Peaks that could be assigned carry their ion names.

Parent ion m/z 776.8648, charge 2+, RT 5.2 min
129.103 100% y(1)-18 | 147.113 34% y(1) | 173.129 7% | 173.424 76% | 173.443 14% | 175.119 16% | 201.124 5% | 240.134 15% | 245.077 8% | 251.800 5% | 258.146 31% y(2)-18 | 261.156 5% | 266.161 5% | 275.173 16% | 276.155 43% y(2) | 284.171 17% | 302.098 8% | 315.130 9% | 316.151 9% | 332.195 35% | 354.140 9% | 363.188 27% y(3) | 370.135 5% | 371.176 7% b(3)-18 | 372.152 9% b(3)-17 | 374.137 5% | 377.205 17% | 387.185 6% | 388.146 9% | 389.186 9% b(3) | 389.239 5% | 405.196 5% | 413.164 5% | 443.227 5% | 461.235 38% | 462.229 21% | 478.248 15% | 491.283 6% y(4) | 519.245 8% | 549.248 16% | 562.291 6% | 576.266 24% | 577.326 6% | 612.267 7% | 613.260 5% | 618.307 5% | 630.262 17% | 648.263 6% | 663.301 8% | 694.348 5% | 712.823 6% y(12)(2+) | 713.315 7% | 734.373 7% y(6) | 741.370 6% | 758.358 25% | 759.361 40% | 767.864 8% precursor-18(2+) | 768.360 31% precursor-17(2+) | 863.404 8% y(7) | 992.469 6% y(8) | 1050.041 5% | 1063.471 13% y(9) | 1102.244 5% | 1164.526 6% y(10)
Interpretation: KMETAEENEKSEK
How sure: 99%
Calculated monoisotopic mass: 1551.7087 Da | Share of listed intensity explained: 37% | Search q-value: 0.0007 | Protein: Nucleolar protein 56 (At1g56110, A0A178WNA8) | Taxon: Arabidopsis thaliana | Neutral mass: 1551.715 Da

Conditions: The analysed material came from Arabidopsis thaliana. Conditions of this sample: strain: T87 cell line; material: cultured cells; genotype: stably expressing 3xFLAG-10xHis-NRPE1 and GFP; extract: anti-FLAG affinity purified Pol V complex; medium: JPL3 medium. Peptides were generated by digestion with trypsin. How were the spectra acquired? On Q Exactive, using HCD.